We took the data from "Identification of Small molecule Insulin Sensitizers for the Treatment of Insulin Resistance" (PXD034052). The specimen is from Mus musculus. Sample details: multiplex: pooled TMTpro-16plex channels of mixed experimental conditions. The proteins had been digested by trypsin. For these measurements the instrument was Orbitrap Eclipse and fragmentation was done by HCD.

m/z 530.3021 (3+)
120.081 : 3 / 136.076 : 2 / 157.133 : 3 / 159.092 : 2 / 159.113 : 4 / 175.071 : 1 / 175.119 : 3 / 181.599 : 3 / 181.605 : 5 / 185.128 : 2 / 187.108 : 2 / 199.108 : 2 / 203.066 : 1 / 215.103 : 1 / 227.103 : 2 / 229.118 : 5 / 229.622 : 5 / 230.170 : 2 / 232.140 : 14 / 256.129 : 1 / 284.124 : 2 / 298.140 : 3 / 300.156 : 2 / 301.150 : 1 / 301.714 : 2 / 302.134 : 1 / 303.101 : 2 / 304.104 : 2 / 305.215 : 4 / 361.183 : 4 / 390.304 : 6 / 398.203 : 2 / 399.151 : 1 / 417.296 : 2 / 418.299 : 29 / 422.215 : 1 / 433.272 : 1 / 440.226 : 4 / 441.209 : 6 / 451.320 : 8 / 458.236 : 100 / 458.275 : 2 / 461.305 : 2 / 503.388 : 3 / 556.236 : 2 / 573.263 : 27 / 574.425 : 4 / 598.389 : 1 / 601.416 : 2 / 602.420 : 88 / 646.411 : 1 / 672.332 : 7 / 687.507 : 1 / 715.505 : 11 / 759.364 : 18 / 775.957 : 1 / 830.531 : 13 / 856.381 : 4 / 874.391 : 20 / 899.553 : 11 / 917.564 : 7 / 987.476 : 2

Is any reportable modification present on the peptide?
Yes. To be listed: a TMTpro tag on the N-terminus.

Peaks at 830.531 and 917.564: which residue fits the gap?
The peaks are 87.033 apart, matching serine (S) with residue mass 87.032.

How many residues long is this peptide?
Length: 12 residues.

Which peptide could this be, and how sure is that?
1. (tmtpro)-LLALDSVDPEGR, 0.99

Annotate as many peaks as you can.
[(157.133, "int. LA-CO"), (159.113, "int. SV-CO"), (175.071, "int. DS-CO"), (175.119, "y1"), (185.128, "int. LA"), (187.108, "int. SV"), (199.108, "int. PE-CO"), (203.066, "int. DS"), (215.103, "int. VD"), (227.103, "int. PE"), (229.118, "int. LD"), (229.622, "y4++"), (232.140, "y2"), (284.124, "int. PEG"), (300.156, "int. ALD"), (302.134, "int. DSV"), (305.215, "whole tag"), (361.183, "y3"), (390.304, "a1"), (399.151, "int. DPEG"), (418.299, "b1"), (440.226, "y4-H2O"), (441.209, "y4-NH3"), (458.236, "y4"), (503.388, "a2"), (556.236, "y5-NH3"), (573.263, "y5"), (574.425, "a3"), (602.420, "b3"), (672.332, "y6"), (687.507, "a4"), (715.505, "b4"), (759.364, "y7"), (830.531, "b5"), (856.381, "y8-H2O"), (874.391, "y8"), (899.553, "b6-H2O"), (917.564, "b6"), (987.476, "y9")]

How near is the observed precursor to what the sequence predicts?
Compared with the calculated m/z (530.3004), the error amounts to +3.3 ppm.

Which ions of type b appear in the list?
b1, b3, b4, b5 and b6.

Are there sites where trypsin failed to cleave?
Zero missed sites.

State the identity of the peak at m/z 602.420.
At m/z 602.420: b3, corresponding to the first 3 residues (LLA), charge 1+.